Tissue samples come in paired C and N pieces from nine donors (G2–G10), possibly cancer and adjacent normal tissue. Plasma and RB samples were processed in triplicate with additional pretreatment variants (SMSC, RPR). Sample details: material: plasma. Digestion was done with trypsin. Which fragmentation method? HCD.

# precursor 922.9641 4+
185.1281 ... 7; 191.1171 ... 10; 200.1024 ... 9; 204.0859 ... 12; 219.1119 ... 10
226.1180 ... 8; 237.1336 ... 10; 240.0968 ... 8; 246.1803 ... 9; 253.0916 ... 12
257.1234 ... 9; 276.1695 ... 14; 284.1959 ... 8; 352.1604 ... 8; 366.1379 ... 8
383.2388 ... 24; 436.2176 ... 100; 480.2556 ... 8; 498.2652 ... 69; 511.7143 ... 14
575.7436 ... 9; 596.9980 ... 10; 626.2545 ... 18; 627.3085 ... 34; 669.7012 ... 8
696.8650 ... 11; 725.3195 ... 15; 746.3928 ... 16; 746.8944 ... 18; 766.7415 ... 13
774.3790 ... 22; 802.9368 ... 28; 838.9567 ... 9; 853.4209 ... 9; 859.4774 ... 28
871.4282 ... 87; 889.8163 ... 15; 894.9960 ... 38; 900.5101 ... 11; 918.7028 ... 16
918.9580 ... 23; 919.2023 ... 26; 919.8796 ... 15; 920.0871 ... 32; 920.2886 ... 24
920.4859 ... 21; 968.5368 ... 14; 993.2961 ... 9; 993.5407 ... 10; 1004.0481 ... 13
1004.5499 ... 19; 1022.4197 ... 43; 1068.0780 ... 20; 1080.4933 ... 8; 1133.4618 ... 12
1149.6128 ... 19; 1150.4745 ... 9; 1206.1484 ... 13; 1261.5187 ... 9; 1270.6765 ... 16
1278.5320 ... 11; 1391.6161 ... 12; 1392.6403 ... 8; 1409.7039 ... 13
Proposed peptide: FKDLGEENFKALVLIAFAQYLQQC[+47.9847]PFEDHVK
Assignment confidence: 90%
Also possible: n/a
Formula: C170H254N40O50S; Monoisotopic mass: 3687.8283 Da; Neutral mass: 3687.827 Da
Fragment assignments: 436.2176: y7(2+) | 871.4282: y7 | 498.2652: y4 | 1022.4197: y8 | 894.9960: b16(2+) | 627.3085: y5 | 802.9368: b14(2+) | 859.4774: b15(2+) | 919.2023: precursor-17(4+) 13C2 | 383.2388: y3 | 918.9580: precursor-17(4+) 13C | 774.3790: y6 | 1068.0780: b19(2+) | 1149.6128: b20(2+) | 1004.5499: b18(2+) 13C | 626.2545: internal PFEDH | 746.8944: b13(2+) 13C | 746.3928: b13(2+) | 918.7028: precursor-17(4+) | 889.8163: b23(3+) | 725.3195: internal PFEDHV | 511.7143: y8(2+) | 968.5368: b17(2+) | 276.1695: b2 | 766.7415: b20(3+) | 1206.1484: b21(2+) | 1409.7039: b24(2+) | 1004.0481: b18(2+) | 1391.6161: y11 | 253.0916: internal DH | 1133.4618: y9-17 | 696.8650: b12(2+) | 1278.5320: y10 | 219.1119: internal AF | 596.9980: b16(3+) | 191.1171: internal AF-28 | 237.1336: internal HV | 1150.4745: y9 | 200.1024: internal AQ | 1261.5187: y10-17 | 257.1234: internal QQ | 853.4209: y7-18 | 246.1803: y2 | 575.7436: y9(2+) | 669.7012: b18(3+) | 284.1959: internal ALV | 1080.4933: b9 | 480.2556: y4-18 | 352.1604: internal DHV | 185.1281: internal AL